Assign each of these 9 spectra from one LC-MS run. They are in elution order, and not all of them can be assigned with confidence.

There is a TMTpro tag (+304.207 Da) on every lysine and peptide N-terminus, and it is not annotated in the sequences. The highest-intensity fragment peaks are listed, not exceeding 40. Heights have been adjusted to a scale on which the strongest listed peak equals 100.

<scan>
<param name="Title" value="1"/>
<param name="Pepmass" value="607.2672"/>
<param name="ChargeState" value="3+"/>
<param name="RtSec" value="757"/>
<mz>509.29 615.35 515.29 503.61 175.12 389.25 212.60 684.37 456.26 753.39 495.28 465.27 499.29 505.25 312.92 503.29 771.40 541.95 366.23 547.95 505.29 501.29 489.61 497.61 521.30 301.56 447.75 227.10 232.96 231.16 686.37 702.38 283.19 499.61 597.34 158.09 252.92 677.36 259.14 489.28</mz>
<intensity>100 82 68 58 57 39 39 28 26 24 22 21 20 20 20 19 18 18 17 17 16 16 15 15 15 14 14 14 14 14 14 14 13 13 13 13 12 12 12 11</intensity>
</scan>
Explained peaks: {"615.35": "y5", "175.12": "y1", "389.25": "y3", "684.37": "y6-98", "771.40": "y7-98", "231.16": "b1^2+", "597.34": "y5-18", "158.09": "y1-17", "259.14": "y2-17"}
Possible peptides:
  RS(+79.97)S(+79.97)RSS(+79.97)PELTR (35%)
  RS(+79.97)S(+79.97)RS(+79.97)SPELTR (35%)
  RS(+79.97)SRS(+79.97)S(+79.97)PELTR (10%)
  RSS(+79.97)RS(+79.97)S(+79.97)PELTR (10%)

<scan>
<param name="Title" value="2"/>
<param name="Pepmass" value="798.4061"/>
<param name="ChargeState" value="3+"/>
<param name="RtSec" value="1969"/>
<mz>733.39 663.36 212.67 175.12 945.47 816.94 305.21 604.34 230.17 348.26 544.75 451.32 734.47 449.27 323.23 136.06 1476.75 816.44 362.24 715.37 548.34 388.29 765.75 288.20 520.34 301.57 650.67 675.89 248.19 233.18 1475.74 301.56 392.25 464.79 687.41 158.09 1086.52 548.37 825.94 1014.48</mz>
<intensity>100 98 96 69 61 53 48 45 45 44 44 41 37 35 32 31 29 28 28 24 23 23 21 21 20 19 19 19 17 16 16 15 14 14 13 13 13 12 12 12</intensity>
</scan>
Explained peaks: {"733.39": "y6", "663.36": "b4", "175.12": "y1", "945.47": "y8", "816.94": "y13-98^2+ iso1", "305.21": "whole tag", "604.34": "y5", "449.27": "b2", "816.44": "y13-98^2+", "362.24": "b1", "715.37": "y6-18", "548.34": "b3", "288.20": "y2", "520.34": "a3", "158.09": "y1-17", "1014.48": "y9-98"}
Possible peptides:
  GSVN(+0.98)GGKAS(+79.97)PDESQTLR selected as M+1 (90%)
Order taken from the database: G5-S9, P10-D11, S13-T15

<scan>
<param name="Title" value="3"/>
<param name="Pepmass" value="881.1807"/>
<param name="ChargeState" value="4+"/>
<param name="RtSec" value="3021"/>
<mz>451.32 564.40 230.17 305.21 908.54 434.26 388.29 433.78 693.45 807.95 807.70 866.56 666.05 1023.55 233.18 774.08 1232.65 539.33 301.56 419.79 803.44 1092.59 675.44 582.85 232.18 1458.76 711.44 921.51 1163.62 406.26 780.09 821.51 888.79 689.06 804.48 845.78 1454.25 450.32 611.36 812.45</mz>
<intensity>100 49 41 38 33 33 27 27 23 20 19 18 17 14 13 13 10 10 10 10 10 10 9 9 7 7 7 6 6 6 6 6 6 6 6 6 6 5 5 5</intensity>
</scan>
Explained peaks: {"451.32": "y1", "564.40": "y2", "305.21": "whole tag", "908.54": "y5", "434.26": "b1", "433.78": "b2^2+", "693.45": "y3", "866.56": "b2", "539.33": "b4^2+", "1092.59": "y7-98", "675.44": "y3-18", "582.85": "b5^2+", "1163.62": "y8-98", "406.26": "a1", "821.51": "y4", "804.48": "y4-17", "611.36": "b6^2+"}
Possible peptides:
  EKPNSGGTKS(+79.97)DS(+79.97)AS(+79.97)DSQEIK (40%)
  EKPNSGGT(+79.97)KS(+79.97)DSAS(+79.97)DSQEIK (25%)
  EKPNSGGT(+79.97)KSDS(+79.97)AS(+79.97)DSQEIK (25%)

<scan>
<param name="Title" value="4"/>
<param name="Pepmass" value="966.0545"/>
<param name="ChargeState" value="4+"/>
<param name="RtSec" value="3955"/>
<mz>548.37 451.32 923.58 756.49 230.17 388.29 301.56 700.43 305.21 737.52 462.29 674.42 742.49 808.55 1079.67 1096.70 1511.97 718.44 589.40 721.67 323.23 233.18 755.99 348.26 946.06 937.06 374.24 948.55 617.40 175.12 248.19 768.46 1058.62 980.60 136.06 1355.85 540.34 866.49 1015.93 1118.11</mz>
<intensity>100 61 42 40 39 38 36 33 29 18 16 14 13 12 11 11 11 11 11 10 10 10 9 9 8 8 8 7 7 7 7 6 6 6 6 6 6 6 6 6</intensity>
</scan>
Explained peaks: {"548.37": "y2", "451.32": "y1", "923.58": "b3", "756.49": "b6^2+", "305.21": "whole tag", "737.52": "b1", "462.29": "b3^2+", "808.55": "b2", "1079.67": "b5", "1511.97": "b6", "718.44": "y4-98", "589.40": "internal GVK", "617.40": "y3-98", "980.60": "b4", "540.34": "b5^2+"}
Possible peptides:
  KADGVKPQTNSTKNSSAITS(+79.97)PK selected as M+1 (85%)
Order taken from the database: P7-S20

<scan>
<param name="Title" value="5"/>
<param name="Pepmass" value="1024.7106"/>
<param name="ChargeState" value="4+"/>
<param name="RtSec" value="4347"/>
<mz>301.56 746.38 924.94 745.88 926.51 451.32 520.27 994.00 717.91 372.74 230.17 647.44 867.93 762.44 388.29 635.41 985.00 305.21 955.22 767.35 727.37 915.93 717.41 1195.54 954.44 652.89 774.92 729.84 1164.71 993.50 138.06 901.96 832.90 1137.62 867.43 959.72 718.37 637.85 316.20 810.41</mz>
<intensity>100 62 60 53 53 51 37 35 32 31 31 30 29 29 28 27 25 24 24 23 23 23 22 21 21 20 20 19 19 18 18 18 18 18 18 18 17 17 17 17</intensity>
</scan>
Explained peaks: {"746.38": "b10^2+ iso1", "924.94": "b13^2+", "745.88": "b10^2+", "451.32": "y1", "647.44": "y3", "867.93": "b12^2+ iso1", "762.44": "b4", "305.21": "whole tag", "915.93": "b13-18^2+", "1164.71": "y7", "1137.62": "b7", "867.43": "b12^2+", "637.85": "b8^2+"}
Possible peptides:
  SVRDEVFHTDQDDPSS(+79.97)S(+79.97)DDEGM(+15.99)PYTRPVK selected as M+2 (30%)
  SVRDEVFHTDQDDPS(+79.97)SS(+79.97)DDEGM(+15.99)PYTRPVK selected as M+2 (25%)
  SVRDEVFHTDQDDPS(+79.97)S(+79.97)SDDEGM(+15.99)PYTRPVK selected as M+2 (25%)

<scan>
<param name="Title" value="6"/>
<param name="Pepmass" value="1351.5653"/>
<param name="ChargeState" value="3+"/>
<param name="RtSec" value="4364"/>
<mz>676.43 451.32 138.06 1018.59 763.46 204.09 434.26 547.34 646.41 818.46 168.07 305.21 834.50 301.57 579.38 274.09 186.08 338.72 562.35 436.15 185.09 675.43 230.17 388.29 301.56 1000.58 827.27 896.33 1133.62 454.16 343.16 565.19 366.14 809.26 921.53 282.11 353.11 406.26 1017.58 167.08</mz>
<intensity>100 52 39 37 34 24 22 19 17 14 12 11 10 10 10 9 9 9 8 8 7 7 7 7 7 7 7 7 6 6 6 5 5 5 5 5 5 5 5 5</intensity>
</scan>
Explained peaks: {"676.43": "y3", "451.32": "y1", "1018.59": "y7", "763.46": "y4", "434.26": "b1", "547.34": "b2", "646.41": "b3", "818.46": "b5", "305.21": "whole tag", "834.50": "y5", "579.38": "y2", "338.72": "y3^2+", "562.35": "y2-17", "185.09": "internal PS", "1000.58": "y7-18", "1133.62": "y8", "343.16": "internal PSAS", "921.53": "y6", "406.26": "a1", "167.08": "internal PS-18"}
Possible peptides:
  ELVGDT(+79.97)GS(+79.97)QEGDNEQPS(+79.97)GSETEEDPSASPQK (10%)
  ELVGDT(+79.97)GS(+79.97)QEGDNEQPSGS(+79.97)ETEEDPSASPQK (10%)
  ELVGDT(+79.97)GS(+79.97)QEGDNEQPSGSET(+79.97)EEDPSASPQK (10%)
  ELVGDT(+79.97)GSQEGDNEQPS(+79.97)GS(+79.97)ETEEDPSASPQK (10%)

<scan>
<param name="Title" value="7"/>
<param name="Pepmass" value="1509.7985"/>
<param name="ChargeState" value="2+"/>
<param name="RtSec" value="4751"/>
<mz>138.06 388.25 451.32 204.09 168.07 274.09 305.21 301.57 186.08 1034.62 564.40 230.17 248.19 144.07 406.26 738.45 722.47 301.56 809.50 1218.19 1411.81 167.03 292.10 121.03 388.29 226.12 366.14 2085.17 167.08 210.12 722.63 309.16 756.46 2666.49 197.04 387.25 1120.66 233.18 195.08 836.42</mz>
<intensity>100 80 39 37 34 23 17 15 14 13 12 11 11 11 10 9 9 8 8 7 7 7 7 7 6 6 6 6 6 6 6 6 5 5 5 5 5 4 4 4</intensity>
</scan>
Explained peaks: {"451.32": "y1", "305.21": "whole tag", "1034.62": "y7", "564.40": "y2", "722.47": "y4", "809.50": "y5", "756.46": "b5-98", "836.42": "b5-18"}
Possible peptides:
  T(+79.97)PALSPQRPLTT(+79.97)QQPQSGTLK selected as M+1 (40%)
  T(+79.97)PALSPQRPLT(+79.97)TQQPQSGTLK selected as M+1 (30%)
  T(+79.97)PALS(+79.97)PQRPLTTQQPQSGTLK selected as M+1 (10%)
  TPALS(+79.97)PQRPLTT(+79.97)QQPQSGTLK selected as M+1 (5%)

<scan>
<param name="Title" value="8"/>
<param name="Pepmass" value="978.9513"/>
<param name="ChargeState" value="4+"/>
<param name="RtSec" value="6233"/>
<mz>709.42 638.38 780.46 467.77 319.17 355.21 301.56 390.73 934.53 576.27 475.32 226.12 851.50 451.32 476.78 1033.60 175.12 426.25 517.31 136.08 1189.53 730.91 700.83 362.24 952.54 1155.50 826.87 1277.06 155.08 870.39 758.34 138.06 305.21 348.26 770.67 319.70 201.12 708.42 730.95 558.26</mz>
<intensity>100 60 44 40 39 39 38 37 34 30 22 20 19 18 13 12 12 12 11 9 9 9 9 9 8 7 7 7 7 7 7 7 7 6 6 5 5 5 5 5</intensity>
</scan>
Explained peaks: {"709.42": "b4", "638.38": "b3", "780.46": "b5", "319.17": "y3", "934.53": "b7-18", "576.27": "y6", "475.32": "b2", "851.50": "b6", "1033.60": "b8-18", "175.12": "y1", "136.08": "immonium Y", "700.83": "y14-98^2+", "362.24": "b1", "952.54": "b7", "826.87": "y16-98^2+", "870.39": "y17-98^2+", "758.34": "y15-98^2+", "305.21": "whole tag", "201.12": "internal TV", "558.26": "y6-18"}
Possible peptides:
  GLYAAATVISS(+79.97)PSTEELSHDQGDRAS(+79.97)LDAADSGR selected as M+1 (50%)
  GLYAAATVIS(+79.97)SPSTEELSHDQGDRAS(+79.97)LDAADSGR selected as M+1 (20%)
  GLYAAATVISSPS(+79.97)TEELSHDQGDRAS(+79.97)LDAADSGR selected as M+1 (10%)
  GLYAAATVISSPST(+79.97)EELSHDQGDRAS(+79.97)LDAADSGR selected as M+1 (5%)

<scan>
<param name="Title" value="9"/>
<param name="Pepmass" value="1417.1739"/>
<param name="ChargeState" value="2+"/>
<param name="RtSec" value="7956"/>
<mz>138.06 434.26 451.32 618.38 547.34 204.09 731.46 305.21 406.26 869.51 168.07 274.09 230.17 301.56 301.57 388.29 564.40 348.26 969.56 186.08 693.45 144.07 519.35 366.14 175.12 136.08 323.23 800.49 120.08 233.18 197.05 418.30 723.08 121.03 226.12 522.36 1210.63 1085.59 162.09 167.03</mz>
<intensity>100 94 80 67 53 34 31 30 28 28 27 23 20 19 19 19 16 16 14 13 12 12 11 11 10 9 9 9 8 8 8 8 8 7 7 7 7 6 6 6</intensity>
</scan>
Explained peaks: {"434.26": "b1", "451.32": "y1", "618.38": "b3", "547.34": "b2", "731.46": "b4", "305.21": "whole tag", "406.26": "a1", "564.40": "y2", "969.56": "y5", "693.45": "y3", "519.35": "a2", "800.49": "b5-98", "120.08": "immonium F"}
Possible peptides:
  ELALS(+79.97)S(+79.97)PEDLTQDFEELK selected as M+1 (60%)
  ELALSS(+79.97)PEDLT(+79.97)QDFEELK selected as M+1 (15%)
  ELALS(+79.97)SPEDLT(+79.97)QDFEELK selected as M+1 (10%)
  ELALS(+79.97)SPEDLT(+79.97)Q(+0.98)DFEELK (10%)

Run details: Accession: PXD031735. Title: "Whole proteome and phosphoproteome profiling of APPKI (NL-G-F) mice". The sample material stems from Mus musculus. Experimental condition: material: brain. The sample was digested using trypsin. MS2 spectra: HCD, acquired on Q Exactive HF.